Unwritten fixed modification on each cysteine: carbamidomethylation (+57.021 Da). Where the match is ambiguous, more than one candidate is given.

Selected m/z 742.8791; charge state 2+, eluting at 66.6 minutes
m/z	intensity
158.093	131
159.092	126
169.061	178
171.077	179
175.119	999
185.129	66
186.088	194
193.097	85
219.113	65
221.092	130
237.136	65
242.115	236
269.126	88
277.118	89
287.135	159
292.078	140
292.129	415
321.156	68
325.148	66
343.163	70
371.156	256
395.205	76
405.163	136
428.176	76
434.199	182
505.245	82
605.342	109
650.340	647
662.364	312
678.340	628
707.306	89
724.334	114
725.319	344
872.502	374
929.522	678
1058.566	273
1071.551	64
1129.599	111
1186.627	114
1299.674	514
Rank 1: GQP(+15.99)GAEGPIGPIGYR, probable
Molecular formula: C65H101N19O21 | Share of listed intensity explained: 66% | Backbone bonds with an ion: 10 of 14 | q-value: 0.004
Assignments:
158.093	131	a2
159.092	126	?
169.061	178	b2-NH3
171.077	179	int(P(+15.99)G)
175.119	999	y1
185.129	66	?
186.088	194	b2
193.097	85	int(GY-CO)
219.113	65	?
221.092	130	int(GY)
237.136	65	?
242.115	236	int(QP(+15.99))
269.126	88	?
277.118	89	?
287.135	159	?
292.078	140	?
292.129	415	?
321.156	68	y2-NH3
325.148	66	?
343.163	70	?
371.156	256	int(P(+15.99)GAE)
395.205	76	y3
405.163	136	?
428.176	76	int(P(+15.99)GAEG)
434.199	182	?
505.245	82	?
605.342	109	y5
650.340	647	y13++
662.364	312	y6
678.340	628	?
707.306	89	?
724.334	114	?
725.319	344	?
872.502	374	y8
929.522	678	y9
1058.566	273	y10
1071.551	64	?
1129.599	111	y11
1186.627	114	y12
1299.674	514	y13

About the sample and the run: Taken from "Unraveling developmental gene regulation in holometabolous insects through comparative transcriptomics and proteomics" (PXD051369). This one is from Bombyx mori. Sample conditions: material: whole animal; time: pupa, day 3 post-pupation; stage: pupa. The protease used was trypsin. MS instrument: Orbitrap Exploris 480 | fragmentation: HCD.